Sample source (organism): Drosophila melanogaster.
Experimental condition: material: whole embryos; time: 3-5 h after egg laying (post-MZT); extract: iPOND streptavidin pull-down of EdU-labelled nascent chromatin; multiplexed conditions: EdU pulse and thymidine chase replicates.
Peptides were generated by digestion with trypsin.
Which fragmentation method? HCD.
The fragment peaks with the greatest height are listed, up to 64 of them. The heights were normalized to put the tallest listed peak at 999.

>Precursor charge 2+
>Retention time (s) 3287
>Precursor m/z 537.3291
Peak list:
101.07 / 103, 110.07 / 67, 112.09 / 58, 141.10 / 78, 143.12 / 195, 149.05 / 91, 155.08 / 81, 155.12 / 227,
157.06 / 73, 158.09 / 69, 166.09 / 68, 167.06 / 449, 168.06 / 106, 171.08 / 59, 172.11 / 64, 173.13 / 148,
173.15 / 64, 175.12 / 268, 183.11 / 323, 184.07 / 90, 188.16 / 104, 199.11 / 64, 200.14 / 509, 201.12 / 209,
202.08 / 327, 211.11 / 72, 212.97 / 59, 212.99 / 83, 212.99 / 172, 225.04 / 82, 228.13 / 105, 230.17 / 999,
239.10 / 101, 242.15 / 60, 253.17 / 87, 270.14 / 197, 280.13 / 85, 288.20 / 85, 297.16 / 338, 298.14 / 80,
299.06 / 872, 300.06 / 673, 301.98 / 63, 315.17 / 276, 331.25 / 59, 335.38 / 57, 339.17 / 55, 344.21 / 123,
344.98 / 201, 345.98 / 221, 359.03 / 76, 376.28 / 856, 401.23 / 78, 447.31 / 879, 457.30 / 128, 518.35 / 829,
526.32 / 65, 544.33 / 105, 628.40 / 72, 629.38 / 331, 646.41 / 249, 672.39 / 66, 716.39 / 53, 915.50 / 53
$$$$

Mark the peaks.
[(376.28, "y1"), (447.31, "y2"), (518.35, "y3"), (646.41, "y4"), (201.12, "b2"), (315.17, "b3"), (628.40, "y4-18"), (629.38, "y4-17"), (183.11, "b2-18"), (297.16, "b3-18"), (298.14, "b3-17"), (173.13, "a2"), (101.07, "imm Q"), (230.17, "intact tag")]

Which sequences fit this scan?
LSNIQAAK(tmt) 0.99

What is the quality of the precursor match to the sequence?
Error -0.7 ppm vs. calculated m/z 537.3295.

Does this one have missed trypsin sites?
No, none.